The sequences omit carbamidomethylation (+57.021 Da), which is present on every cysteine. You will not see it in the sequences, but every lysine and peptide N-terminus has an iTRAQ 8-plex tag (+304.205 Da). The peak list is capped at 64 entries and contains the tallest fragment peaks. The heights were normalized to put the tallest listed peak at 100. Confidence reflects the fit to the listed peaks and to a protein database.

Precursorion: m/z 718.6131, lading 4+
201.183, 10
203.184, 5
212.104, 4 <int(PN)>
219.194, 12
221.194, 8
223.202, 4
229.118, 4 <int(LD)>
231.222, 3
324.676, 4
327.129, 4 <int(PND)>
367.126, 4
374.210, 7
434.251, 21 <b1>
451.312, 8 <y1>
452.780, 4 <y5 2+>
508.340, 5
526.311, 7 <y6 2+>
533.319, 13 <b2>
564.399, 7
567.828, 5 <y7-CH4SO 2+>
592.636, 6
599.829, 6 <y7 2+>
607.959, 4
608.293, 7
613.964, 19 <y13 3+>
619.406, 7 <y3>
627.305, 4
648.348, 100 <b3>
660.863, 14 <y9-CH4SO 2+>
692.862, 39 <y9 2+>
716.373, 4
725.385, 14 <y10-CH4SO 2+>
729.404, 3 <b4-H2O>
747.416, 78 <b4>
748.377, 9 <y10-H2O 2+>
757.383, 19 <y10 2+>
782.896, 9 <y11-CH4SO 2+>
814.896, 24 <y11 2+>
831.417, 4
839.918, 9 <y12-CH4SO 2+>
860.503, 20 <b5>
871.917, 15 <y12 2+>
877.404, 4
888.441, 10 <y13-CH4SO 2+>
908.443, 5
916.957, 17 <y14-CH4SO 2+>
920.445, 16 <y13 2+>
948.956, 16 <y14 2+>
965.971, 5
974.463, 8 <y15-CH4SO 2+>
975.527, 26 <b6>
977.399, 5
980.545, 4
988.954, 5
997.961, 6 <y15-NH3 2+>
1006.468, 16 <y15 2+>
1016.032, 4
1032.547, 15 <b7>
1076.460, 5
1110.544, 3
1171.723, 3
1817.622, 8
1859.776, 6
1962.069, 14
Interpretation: EVDVLDGPNDEGEM(ox)FERPAK (0.99)
Error: +0.5 ppm
Backbone bonds with an ion: 16 of 19
Order not fixed by the main ion series: G12-E13, E16-R17, P18-A19

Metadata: Species sampled: Phaeodactylum tricornutum. Recorded for this sample: material: cells; fraction: fraction 2. For these measurements the instrument was LTQ Orbitrap Velos.